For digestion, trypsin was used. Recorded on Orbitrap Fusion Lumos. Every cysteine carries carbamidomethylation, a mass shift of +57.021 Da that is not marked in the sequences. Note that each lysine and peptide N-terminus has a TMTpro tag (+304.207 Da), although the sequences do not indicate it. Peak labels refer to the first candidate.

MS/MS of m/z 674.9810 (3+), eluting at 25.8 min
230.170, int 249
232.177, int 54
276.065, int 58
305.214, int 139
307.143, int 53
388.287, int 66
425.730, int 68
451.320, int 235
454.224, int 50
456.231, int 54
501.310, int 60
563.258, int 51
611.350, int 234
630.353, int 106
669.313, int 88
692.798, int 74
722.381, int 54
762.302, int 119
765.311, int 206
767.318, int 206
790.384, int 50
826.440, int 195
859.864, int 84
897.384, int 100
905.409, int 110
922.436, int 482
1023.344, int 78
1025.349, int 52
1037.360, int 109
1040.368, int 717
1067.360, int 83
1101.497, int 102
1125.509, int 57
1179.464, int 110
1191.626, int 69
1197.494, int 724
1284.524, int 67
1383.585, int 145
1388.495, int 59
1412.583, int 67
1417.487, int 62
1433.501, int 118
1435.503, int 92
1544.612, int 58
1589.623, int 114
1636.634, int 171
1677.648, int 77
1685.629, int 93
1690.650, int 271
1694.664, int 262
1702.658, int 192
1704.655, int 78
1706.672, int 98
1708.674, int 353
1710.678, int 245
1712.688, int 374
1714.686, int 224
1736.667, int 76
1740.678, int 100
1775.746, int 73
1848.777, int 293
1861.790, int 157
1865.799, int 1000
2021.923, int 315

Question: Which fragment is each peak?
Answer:
451.320 → y1 +K
611.350 → y2 +C
826.440 → y4 +SQ
1101.497 → y6 +CD
922.436 → b5
1197.494 → b7 +CD
1284.524 → b8 +S
1412.583 → b9 +Q
722.381 → y3-NH3
501.310 → b2-NH3
630.353 → b3-NH3
790.384 → b4-NH3
905.409 → b5-NH3
305.214 → whole tag

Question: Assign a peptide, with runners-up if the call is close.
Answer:
1. GRECDCDSQCK [99%]

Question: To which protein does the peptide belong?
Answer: Proteoglycan 4 (Prg4, Q9JM99), residues 81 to 91.

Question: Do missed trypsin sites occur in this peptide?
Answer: 1 in total, after R2.